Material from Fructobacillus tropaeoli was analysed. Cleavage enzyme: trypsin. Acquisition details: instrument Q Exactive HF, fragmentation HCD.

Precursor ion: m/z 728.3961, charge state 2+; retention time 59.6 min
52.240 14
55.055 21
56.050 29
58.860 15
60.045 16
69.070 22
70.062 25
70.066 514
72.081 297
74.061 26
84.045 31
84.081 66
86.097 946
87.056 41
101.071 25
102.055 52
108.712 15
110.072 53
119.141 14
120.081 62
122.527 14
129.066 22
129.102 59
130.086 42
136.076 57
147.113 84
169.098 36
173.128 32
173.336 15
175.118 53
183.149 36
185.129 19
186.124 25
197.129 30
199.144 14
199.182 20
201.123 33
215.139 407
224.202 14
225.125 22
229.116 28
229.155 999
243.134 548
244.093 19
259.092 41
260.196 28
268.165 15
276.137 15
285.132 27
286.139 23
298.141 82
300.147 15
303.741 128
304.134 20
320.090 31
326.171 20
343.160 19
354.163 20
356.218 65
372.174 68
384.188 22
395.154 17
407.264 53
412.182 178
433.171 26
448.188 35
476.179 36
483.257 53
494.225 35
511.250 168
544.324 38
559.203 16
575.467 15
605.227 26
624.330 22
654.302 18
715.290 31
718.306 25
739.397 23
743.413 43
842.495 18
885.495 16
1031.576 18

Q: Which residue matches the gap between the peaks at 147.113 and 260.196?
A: The difference is 113.083, which corresponds to leucine or isoleucine (L/I), residue mass 113.084.

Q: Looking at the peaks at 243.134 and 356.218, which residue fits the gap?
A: Spacing 113.084 -> leucine or isoleucine (L/I), residue mass 113.084.

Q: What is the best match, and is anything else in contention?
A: IELEEVAQHFLK
Certainty: secure, 99%

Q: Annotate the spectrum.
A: Imm-V at 72.081, Imm-E-H2O at 84.045, Imm-K-NH3 at 84.081, Imm-L/I at 86.097, Imm-Q at 101.071, Imm-E at 102.055, Imm-H at 110.072, Imm-F at 120.081, y1-H2O at 129.102, y1-NH3 at 130.086, y1 at 147.113, int. EV-CO at 201.123, a2 at 215.139, b2-H2O at 225.125, int. EV at 229.116, b2 at 243.134, int. EE at 259.092, y2 at 260.196, int. HF at 285.132, int. ELE-H2O at 354.163, b3 at 356.218, int. ELE at 372.174, y3 at 407.264, y4 at 544.324, y6 at 743.413, y7 at 842.495

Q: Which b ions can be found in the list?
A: b2 and b3.

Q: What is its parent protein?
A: D-alanine--D-alanyl carrier protein ligase (dltA, A0ABN9YRP7), residues 411 to 422.

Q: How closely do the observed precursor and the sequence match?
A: A theoretical m/z of 728.3957 puts the error at +0.5 ppm.